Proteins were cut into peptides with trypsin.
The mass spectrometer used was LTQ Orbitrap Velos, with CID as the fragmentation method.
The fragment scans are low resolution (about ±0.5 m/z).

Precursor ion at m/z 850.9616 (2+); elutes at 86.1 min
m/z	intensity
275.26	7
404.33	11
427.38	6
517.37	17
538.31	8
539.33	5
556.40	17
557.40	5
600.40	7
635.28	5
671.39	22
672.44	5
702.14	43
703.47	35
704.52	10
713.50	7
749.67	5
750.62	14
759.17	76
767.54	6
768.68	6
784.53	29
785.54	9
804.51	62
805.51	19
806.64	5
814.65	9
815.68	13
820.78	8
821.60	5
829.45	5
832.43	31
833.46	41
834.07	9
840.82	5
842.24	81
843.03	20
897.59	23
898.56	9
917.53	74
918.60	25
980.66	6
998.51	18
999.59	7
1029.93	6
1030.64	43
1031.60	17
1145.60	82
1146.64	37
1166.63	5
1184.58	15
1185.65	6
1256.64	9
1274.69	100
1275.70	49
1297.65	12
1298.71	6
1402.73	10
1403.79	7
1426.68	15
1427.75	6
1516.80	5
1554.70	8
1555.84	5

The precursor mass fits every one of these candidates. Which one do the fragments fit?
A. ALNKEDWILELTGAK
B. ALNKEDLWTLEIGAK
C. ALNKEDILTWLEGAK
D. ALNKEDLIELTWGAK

The answer is C.

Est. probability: 99%
Peak identities: 1274.69 y11 | 1145.60 y10 | 842.24 parent-H2O(2+) | 759.17 y13(2+) | 917.53 y8 | 804.51 y7 | 1275.70 y11 isotope | 702.14 y12(2+) | 1030.64 y9 | 1146.64 y10 isotope | 703.47 y6 | 784.53 b7 | 918.60 y8 isotope | 897.59 b8 | 671.39 b6 | 805.51 y7 isotope | 998.51 b9 | 517.37 y5 | 556.40 b5 | 1031.60 y9 isotope | 1184.58 b10 | 1426.68 b12 | 815.68 y14(2+) | 1297.65 b11 | 404.33 y4 | 704.52 y6 isotope | 1402.73 y12 | 785.54 b7 isotope | 898.56 b8 isotope | 1256.64 y11-H2O | 538.31 b5-H2O | 275.26 y3 | 999.59 b9 isotope | 1403.79 y12 isotope | 1185.65 b10 isotope | 1427.75 b12 isotope | 980.66 b9-H2O | 1298.71 b11 isotope | 427.38 b4 | 767.54 b7-NH3 | 557.40 b5 isotope | 1166.63 b10-H2O | 672.44 b6 isotope | 1516.80 y13